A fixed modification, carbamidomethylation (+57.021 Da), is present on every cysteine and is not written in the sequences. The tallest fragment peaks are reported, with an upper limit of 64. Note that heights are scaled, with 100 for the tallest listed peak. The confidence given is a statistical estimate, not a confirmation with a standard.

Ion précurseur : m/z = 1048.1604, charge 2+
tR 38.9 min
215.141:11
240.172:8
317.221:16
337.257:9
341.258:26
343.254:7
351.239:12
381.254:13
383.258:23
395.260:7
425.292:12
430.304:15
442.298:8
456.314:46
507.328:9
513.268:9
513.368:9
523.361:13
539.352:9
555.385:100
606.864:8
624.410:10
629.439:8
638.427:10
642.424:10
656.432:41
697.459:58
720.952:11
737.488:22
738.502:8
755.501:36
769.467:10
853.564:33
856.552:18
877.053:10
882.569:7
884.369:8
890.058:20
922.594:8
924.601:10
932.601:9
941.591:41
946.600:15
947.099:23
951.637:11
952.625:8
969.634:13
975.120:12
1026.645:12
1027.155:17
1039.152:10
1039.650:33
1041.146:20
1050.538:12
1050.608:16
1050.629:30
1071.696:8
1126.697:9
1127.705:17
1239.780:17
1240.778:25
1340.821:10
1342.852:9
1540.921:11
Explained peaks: 555.385 = b5, 697.459 = y7, 456.314 = b4, 656.432 = b6, 755.501 = b7, 1039.650 = prec-NH3²⁺, 853.564 = y8, 341.258 = internal KLV, 1240.778 = y12 13C, 947.099 = b18²⁺ 13C, 737.488 = b7-H2O, 890.058 = b17²⁺, 856.552 = b8, 1239.780 = y12, 317.221 = y3, 430.304 = y4, 946.600 = b18²⁺, 969.634 = b9, 975.120 = b19²⁺, 1540.921 = y15, 215.141 = b2, 951.637 = b9-H2O, 877.053 = y17²⁺, 1340.821 = y13, 638.427 = b6-H2O, 924.601 = y9, 1039.152 = prec-H2O²⁺, 932.601 = y18-NH3²⁺, 1126.697 = y11, 952.625 = b9-NH3
Candidate peptides:
1) TLKLVTVTITTARPGIIIGK (prob. 99%)
Calculated monoisotopic mass: 2094.3140 Da; Error: -3.7 ppm; Matched intensity: 62%; Bonds covered: 15 of 19; Observed mass: 2094.306 Da

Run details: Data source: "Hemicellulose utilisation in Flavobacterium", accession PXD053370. The sample is from Flavobacterium sp. F52. Conditions of this sample: material: whole cells; medium: minimal A medium with glucose. The protein sample was treated with trypsin for digestion. The instrument in this experiment was Orbitrap Fusion.